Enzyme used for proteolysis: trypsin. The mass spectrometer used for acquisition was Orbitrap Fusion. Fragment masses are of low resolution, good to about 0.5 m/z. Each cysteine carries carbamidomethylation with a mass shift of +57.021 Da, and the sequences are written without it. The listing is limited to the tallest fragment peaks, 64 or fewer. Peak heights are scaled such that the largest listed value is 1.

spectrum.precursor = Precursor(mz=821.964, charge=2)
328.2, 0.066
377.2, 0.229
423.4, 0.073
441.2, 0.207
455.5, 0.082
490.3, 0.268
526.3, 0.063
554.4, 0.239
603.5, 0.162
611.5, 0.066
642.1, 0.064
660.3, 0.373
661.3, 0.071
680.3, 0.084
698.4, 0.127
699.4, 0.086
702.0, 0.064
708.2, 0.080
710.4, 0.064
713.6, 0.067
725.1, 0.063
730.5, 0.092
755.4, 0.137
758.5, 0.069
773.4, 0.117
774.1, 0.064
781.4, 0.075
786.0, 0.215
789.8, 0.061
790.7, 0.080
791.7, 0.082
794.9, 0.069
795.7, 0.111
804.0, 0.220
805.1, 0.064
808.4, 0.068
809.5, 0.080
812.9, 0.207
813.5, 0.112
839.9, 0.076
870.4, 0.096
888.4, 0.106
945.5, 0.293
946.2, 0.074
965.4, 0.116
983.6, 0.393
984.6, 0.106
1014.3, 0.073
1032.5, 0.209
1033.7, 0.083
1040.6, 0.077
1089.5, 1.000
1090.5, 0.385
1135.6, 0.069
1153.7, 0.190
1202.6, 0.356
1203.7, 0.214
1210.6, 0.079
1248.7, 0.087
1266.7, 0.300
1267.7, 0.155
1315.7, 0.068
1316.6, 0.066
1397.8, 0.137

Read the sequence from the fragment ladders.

From precursor m/z 821.964 and charge 2+, the neutral mass comes to 1641.913 Da.

y series, read from the C-terminus, starting from water plus a proton (19.018):
y(n) 377.2: +358.2 = a stretch of undetermined residues
y(n) 490.3: +113.1 = L/I
y(n) 603.5: +113.2 = L/I
y(n) 660.3: +56.8 = G
y(n) 773.4: +113.1 = L/I
y(n) 888.4: +115.0 = D
y(n) 945.5: +57.1 = G
y(n) 1032.5: +87.0 = S
y(n) 1089.5: +57.0 = G
y(n) 1202.6: +113.1 = L/I
y(n) 1315.7: +113.1 = L/I
Spacing between the final y ion and MH+: 327.2 = a stretch of undetermined residues

b series read N-terminus first; origin at a proton (1.007):
b(n) 328.2: +327.2 = a stretch of undetermined residues
b(n) 441.2: +113.0 = L/I
b(n) 554.4: +113.2 = L/I
b(n) 611.5: +57.1 = G
b(n) 698.4: +86.9 = S
b(n) 755.4: +57.0 = G
b(n) 870.4: +115.0 = D
b(n) 983.6: +113.2 = L/I
b(n) 1040.6: +57.0 = G
b(n) 1153.7: +113.1 = L/I
b(n) 1266.7: +113.0 = L/I
b(n) 1397.8: +131.1 = M
From the end of the b ladder to the whole peptide (MH+, less water): 227.1 = possibly A + R, or K/Q + V, or L/I + N

Combined: {327.2}LLGSGDLGLLM{227.1}. These steps give only the mass of each gap. I and L are not distinguished.

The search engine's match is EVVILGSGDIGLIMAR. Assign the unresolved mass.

The gap of 327.2 is EVV, calculated 327.179.
The gap of 227.1 is AR, calculated 227.138.
The peptide's calculated mass is 1641.912 Da.

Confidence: 99%
Interpreted peaks: 328.2: b3, 377.2: y3, 423.4: b4-18, 441.2: b4, 490.3: y4, 526.3: a5, 554.4: b5, 603.5: y5, 611.5: b6, 660.3: y6, 661.3: y6+i, 680.3: b7-18, 698.4: b7, 755.4: b8, 773.4: y7, 812.9: precursor-18^2, 870.4: b9, 888.4: y8, 945.5: y9, 983.6: b10, 984.6: b10+i, 1032.5: y10, 1040.6: b11, 1089.5: y11, 1090.5: y11+i, 1135.6: b12-18, 1153.7: b12, 1202.6: y12, 1203.7: y12+i, 1248.7: b13-18, 1266.7: b13, 1267.7: b13+i, 1315.7: y13, 1316.6: y13+i, 1397.8: b14